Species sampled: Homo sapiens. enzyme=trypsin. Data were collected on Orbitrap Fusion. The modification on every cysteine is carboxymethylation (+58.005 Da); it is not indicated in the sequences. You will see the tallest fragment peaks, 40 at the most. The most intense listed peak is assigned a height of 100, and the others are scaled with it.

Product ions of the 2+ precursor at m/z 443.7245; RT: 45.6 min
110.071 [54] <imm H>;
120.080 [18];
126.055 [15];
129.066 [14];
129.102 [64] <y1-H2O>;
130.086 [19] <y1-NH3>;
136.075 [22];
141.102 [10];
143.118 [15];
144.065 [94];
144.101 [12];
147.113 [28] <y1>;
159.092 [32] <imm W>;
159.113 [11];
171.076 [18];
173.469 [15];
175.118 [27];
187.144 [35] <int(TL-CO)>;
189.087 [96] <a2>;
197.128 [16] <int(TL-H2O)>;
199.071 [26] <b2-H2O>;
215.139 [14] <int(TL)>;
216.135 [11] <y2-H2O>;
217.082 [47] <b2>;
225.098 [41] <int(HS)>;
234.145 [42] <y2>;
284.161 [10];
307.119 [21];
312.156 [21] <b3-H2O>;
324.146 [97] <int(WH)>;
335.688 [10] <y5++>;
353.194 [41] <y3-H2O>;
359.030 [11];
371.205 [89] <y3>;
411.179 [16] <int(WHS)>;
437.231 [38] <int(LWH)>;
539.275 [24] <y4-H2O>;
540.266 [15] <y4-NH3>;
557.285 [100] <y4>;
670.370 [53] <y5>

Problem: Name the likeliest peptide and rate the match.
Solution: DTLWHSK
Certainty: 0.99

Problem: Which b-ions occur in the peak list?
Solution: b2.